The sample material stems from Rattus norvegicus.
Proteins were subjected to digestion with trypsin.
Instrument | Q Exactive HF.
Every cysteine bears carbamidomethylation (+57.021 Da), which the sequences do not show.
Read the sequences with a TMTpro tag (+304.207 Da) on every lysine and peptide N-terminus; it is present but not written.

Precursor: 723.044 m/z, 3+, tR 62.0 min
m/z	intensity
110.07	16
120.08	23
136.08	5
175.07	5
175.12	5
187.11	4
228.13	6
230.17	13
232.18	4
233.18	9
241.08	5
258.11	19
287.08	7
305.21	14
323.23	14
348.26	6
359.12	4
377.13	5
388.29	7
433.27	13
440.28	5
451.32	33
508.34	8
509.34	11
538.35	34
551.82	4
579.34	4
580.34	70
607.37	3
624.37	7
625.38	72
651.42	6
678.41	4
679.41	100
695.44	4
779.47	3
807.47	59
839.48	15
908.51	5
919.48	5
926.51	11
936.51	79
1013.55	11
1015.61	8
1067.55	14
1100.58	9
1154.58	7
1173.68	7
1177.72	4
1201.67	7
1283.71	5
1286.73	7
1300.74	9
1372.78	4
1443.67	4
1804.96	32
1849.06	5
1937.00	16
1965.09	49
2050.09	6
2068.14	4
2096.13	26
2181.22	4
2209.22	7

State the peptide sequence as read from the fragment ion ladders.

The precursor at m/z 723.044, charge 3+, has a neutral mass of 2166.110 Da.

In the y series, reading runs from the C-terminus and begins at water plus a proton (19.018):
y1 451.32: +432.30 = K(+304.21)
y2 538.35: +87.03 = S
y3 625.38: +87.03 = S
y5 839.48: +214.10 = possibly D + V
y6 926.51: +87.03 = S
y7 1013.55: +87.04 = S
y8 1100.58: +87.03 = S
Between the last y ion and the whole peptide (MH+): 1066.54 = a stretch that the mass alone does not identify

In the b series, reading runs from the N-terminus and begins at a proton (1.007):
b 433.27: +432.26 = possibly Q, or A + G, after taking off the terminal +304.21
b 580.34: +147.07 = F
b 679.41: +99.07 = V
b 807.47: +128.06 = Q
b 936.51: +129.04 = E
b 1067.55: +131.04 = M
b 1154.58: +87.03 = S
b 1443.67: +289.09 = possibly C(+57.02) + E

b 1443.67 plus y 839.48 differs from the neutral mass plus two protons by 115.03 = D
b 1443.67 plus y 625.38 differs from the neutral mass plus two protons by 99.07 = V

Combined: [gap 432.26]FVQEMSSSDVSSK. These steps give only the mass of each gap.

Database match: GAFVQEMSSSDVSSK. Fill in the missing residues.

432.26: [+304.2071]-GA, 432.266 by calculation
Calculated mass 2166.112 Da; observed 2166.110 Da.

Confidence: 99%
Peak annotations: imm. F at 120.08, int SS at 175.07, int VS at 187.11, int VQ at 228.13, int QE at 258.11, cleaved tag at 305.21, int SSSD at 377.13, b(2) at 433.27, y(1) at 451.32, y(2) at 538.35, b(3) at 580.34, y(3)-H2O at 607.37, y(3) at 625.38, a(4) at 651.42, b(4) at 679.41, a(5) at 779.47, b(5) at 807.47, y(5) at 839.48, a(6) at 908.51, b(6)-NH3 at 919.48, y(6) at 926.51, b(6) at 936.51, y(7) at 1013.55, b(7) at 1067.55, y(8) at 1100.58, b(8) at 1154.58, b(11) at 1443.67